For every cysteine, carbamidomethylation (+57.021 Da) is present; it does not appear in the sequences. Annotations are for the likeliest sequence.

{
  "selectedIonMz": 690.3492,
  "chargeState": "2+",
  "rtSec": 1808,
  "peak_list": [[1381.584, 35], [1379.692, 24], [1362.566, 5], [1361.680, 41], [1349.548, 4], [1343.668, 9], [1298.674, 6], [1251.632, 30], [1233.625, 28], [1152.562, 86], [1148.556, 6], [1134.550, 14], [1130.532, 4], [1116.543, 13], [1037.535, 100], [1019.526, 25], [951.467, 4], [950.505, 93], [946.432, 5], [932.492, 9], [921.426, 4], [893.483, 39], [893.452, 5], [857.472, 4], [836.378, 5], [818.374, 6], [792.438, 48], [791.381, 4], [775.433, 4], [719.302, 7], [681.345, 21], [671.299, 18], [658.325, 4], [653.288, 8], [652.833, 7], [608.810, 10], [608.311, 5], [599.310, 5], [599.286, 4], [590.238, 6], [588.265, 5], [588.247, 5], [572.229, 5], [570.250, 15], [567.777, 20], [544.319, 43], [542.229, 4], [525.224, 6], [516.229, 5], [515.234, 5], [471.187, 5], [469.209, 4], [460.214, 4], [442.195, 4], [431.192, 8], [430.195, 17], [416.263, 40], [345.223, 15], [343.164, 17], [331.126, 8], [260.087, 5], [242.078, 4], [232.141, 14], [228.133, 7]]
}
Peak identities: 228.13 (b3); 232.14 (y2); 242.08 (int DSG-H2O); 260.09 (int DSG); 343.16 (b4); 345.22 (y3); 416.26 (y4); 430.20 (b5); 469.21 (b6-H2O); 544.32 (y5); 567.78 (y11-H2O^2+); 570.25 (b7-H2O); 588.27 (b7); 652.83 (y13-H2O^2+); 671.30 (b8-H2O); 681.35 (precursor-H2O^2+); 792.44 (y7); 818.37 (b9-H2O); 836.38 (b9); 893.48 (y8); 932.49 (y9-H2O); 946.43 (b10-H2O); 950.51 (y9); 1019.53 (y10-H2O); 1037.54 (y10); 1134.55 (y11-H2O); 1148.56 (b12); 1152.56 (y11); 1233.63 (y12-H2O); 1251.63 (y12); 1379.69 (precursor)
Sequence: GAVDSGTTFQALGR
Estimated confidence: near certain, 99%
Modifications: none; Monoisotopic mass: 1378.6841 Da; Precursor error: -0.2 ppm; Intensity explained: 76%; From protein: SH3 domain protein (CCNA_03169, A0A0H3CAX6); Residues: 154-167; Protein's organism: Caulobacter vibrioides; Observed mass: 1378.684 Da; Peptide ends: one end was not made by the enzyme; Order not shown by the fragments: G1-A2, T8-F9, G13-R14

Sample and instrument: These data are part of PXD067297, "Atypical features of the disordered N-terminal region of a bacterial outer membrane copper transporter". Sampled organism(s): Caulobacter vibrioides NA1000. Experimental condition: strain: NA1000; medium: PYE. Proteins were cut into peptides with trypsin. The mass spectrometer was timsTOF Pro.